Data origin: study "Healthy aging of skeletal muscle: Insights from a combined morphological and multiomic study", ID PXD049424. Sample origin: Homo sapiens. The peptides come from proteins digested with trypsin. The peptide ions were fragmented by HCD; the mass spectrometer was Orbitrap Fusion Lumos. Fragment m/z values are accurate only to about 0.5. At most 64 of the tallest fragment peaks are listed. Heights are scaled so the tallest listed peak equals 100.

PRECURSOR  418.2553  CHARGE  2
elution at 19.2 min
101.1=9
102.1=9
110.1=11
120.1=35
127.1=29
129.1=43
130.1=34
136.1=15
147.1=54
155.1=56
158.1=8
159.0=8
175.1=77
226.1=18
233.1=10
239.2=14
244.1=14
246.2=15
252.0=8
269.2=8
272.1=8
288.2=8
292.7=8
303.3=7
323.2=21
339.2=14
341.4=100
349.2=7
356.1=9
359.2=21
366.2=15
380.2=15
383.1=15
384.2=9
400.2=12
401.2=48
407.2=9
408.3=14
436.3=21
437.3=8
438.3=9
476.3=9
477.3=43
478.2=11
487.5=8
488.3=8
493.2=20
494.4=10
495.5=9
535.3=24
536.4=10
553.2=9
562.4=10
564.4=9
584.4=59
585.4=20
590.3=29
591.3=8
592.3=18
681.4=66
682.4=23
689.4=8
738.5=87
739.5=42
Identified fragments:
ion	m/z
y1+	147.1
y2+	246.2
y3+	359.2
y5+	584.4
y5++	292.7
y6+	681.4
y7+	738.5
b2+	155.1
b3+	252.0
b4+	349.2
b5+	477.3
b6+	590.3
b7+	689.4
y1-H2O+	129.1
a2+	127.1
a6+	562.4
y6++ or y3-H2O+	341.4
b5+ 13C	478.2
y5+ 13C	585.4
b6+ 13C	591.3
y6+ 13C	682.4
y7+ 13C	739.5
Peptide: PGPPQIVK 99%
PTMs: none | Calculated mass: 834.4963 Da | Precursor error: -0.3 ppm | Bond coverage: 7 of 7 | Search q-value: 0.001 | Precursor neutral mass: 834.496 Da